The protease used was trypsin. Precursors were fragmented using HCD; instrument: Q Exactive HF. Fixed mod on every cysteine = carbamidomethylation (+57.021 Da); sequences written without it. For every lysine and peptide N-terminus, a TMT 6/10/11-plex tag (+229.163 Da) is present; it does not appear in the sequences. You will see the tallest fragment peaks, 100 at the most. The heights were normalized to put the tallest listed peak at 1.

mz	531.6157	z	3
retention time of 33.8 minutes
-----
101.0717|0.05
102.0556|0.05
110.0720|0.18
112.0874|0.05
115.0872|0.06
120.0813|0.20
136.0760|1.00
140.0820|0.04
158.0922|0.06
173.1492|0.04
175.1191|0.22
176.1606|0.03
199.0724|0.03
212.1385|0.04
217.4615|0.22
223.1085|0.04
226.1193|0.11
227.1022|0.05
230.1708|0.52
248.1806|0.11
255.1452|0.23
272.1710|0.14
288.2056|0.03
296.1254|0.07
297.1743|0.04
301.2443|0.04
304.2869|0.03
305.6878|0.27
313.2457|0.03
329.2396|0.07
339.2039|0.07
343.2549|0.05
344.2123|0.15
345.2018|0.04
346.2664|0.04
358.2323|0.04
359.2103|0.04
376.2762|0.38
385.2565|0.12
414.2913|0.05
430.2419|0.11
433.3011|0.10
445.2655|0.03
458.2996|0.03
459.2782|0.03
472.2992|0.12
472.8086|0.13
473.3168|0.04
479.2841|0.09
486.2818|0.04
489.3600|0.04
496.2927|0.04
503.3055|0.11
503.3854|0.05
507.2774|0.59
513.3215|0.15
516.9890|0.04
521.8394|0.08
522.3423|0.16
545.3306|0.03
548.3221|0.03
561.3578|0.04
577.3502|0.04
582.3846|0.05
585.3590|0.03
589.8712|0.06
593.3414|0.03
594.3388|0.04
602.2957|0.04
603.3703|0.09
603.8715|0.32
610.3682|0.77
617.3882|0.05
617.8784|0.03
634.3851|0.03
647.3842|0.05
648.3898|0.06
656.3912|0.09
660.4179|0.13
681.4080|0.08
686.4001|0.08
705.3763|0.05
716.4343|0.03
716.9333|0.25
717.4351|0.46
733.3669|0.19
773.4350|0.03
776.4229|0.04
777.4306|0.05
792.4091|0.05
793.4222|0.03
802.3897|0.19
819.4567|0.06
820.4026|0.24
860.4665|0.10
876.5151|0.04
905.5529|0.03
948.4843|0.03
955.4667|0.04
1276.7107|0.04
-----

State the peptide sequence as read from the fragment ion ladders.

Precursor neutral mass is 1591.825 Da (m/z 531.6157, charge state 3+).

The y series goes from the C-terminus, and its starting value is water plus a proton (19.018):
y1 175.1191: +156.1013 = R
y2 272.1710: +97.0519 = P
y3 385.2565: +113.0855 = L/I
y4 513.3215: +128.0650 = Q
y5 610.3682: +97.0467 = P
y6 773.4350: +163.0668 = Y
y7 860.4665: +87.0315 = S
From: last y ion; to: whole peptide (MH+); difference: 732.37 = an unresolved gap

b series read N-terminus first; origin at a proton (1.007):
b1 344.2123: +343.2050 = N with the terminal +229.16
b2 507.2774: +163.0651 = Y
b4 733.3669: +226.0895 = a gap that fits E + P (order open)
b5 820.4026: +87.0357 = S

These steps get as far as NY(226.0895 Da)SYPQLPR, leaving the gaps open. Each L may be isoleucine.

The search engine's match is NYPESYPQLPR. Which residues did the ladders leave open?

226.0895 Da is PE, whose residues add up to 226.095.
Its calculated mass is 1591.820 Da, and the precursor gives 1591.825.

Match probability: 0.99
Identified fragments: 136.0760 Imm-Y, 610.3682 y5, 507.2774 b2, 230.1708 tag ion, 305.6878 y5^2+, 820.4026 b5, 255.1452 y2-NH3, 175.1191 y1, 733.3669 b4, 802.3897 b5-H2O, 513.3215 y4, 344.2123 b1, 272.1710 y2, 385.2565 y3, 226.1193 internal PQ, 860.4665 y7, 479.2841 a2, 339.2039 internal PQL, 158.0922 y1-NH3, 102.0556 Imm-E, 792.4091 a5, 227.1022 internal PE, 705.3763 a4, 112.0874 Imm-R-NH3, 101.0717 Imm-Q, 297.1743 y5-NH3^2+, 496.2927 y4-NH3, 773.4350 y6, 593.3414 y5-NH3